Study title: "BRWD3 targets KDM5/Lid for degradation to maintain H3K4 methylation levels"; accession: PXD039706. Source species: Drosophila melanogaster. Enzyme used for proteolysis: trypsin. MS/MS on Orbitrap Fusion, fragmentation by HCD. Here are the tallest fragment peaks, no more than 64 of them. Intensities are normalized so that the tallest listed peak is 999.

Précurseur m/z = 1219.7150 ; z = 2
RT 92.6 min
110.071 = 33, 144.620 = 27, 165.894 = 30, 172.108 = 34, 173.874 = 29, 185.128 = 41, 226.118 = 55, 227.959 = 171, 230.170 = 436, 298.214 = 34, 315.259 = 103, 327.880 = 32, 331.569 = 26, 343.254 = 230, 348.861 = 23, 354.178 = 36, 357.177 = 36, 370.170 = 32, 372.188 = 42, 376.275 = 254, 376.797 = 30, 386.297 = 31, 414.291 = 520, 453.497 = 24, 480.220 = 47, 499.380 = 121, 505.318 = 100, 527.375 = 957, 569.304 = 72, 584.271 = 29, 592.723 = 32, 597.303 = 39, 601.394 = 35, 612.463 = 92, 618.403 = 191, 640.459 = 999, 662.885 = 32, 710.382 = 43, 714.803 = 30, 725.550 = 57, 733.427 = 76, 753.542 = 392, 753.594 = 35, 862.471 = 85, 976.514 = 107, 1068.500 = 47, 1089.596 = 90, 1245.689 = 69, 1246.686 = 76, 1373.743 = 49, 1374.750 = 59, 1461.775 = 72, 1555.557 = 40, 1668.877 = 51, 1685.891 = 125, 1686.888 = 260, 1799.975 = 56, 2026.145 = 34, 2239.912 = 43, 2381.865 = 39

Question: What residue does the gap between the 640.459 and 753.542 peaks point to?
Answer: The separation is 113.083, consistent with leucine or isoleucine (L/I) at residue mass 113.084.

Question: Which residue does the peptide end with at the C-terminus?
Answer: K, that is, lysine.

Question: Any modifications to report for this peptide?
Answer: Yes, this peptide carries a TMT 6/10/11-plex tag on the N-terminus and a TMT 6/10/11-plex tag on K20.

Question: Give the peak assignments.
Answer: 376.275 [y1], 505.318 [y2], 618.403 [y3], 733.427 [y4], 862.471 [y5], 976.514 [y6], 1089.596 [y7], 1245.689 [y9], 1373.743 [y11], 1685.891 [y15], 343.254 [b1], 414.291 [b2], 527.375 [b3], 640.459 [b4], 753.542 [b5], 1668.877 [y15-NH3], 315.259 [a1], 386.297 [a2], 499.380 [a3], 612.463 [a4], 725.550 [a5], 185.128 [AL internal], 226.118 [PGA internal], 298.214 [ALL internal], 357.177 [INE internal], 370.170 [PGASG internal], 230.170 [cleaved tag], 1246.686 [y9 isotope], 1374.750 [y11 isotope]

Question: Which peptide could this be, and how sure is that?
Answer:
#1 [TMT6plex]-LALLLPGASGAGVINEDLEK[TMT6plex] (confident)